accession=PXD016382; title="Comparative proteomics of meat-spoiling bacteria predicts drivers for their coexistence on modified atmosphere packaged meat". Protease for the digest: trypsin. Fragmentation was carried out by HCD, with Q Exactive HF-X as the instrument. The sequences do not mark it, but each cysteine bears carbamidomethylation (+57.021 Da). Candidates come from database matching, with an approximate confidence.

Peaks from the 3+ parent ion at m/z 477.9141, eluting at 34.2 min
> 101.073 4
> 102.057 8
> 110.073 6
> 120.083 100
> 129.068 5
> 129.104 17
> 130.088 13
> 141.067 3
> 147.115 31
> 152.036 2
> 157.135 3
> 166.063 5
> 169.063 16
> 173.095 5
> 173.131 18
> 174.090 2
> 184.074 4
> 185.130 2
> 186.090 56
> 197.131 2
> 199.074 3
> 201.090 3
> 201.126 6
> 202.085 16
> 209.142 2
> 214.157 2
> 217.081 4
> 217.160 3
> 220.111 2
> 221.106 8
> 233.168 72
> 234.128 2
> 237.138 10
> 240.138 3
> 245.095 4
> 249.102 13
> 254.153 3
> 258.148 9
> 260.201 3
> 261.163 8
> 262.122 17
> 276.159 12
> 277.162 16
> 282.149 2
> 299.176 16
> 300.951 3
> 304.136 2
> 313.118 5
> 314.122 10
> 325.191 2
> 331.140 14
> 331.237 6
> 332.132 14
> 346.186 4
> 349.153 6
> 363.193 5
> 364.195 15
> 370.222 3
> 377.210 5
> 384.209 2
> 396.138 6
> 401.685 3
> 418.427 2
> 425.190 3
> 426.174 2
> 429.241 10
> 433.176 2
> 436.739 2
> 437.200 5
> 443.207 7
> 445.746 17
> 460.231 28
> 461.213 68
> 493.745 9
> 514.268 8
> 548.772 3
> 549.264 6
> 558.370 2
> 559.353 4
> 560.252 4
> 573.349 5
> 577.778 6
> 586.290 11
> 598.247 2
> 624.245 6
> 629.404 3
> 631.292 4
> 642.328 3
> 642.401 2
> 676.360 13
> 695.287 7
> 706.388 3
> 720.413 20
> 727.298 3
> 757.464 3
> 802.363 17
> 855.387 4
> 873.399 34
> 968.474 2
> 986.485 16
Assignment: FIGQIACQHTEK (very strong, 99%)
Mods: only the fixed ones
Monoisotopic mass: 1430.6976 Da
Mass error: +15.9 ppm
Explained intensity: 43%
Bonds covered: 9 of 11
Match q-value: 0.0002
From protein: Transcription repressor NadR (RAK27_15800, A0AAW9JTE0)
Residues: 69-80
Precursor neutral mass: 1430.720 Da
Assignments: Imm-Q (101.07) | Imm-E (102.06) | Imm-H (110.07) | Imm-F (120.08) | y1-H2O (129.10) | y1-NH3 (130.09) | y1 (147.12) | a2 (233.17) | y2-H2O (258.15) | b2 (261.16) | y2 (276.16) | internal IGQ (299.18) | y3 (377.21) | y6^2 (401.69) | y7^2 (437.20) | y8^2 (493.75) | y4 (514.27) | y9-H2O^2 (548.77) | y9-NH3^2 (549.26) | y10-NH3^2 (577.78) | y10^2 (586.29) | y5 (642.33) | y6 (802.36) | y7-H2O (855.39) | y7 (873.40) | y8-H2O (968.47) | y8 (986.49)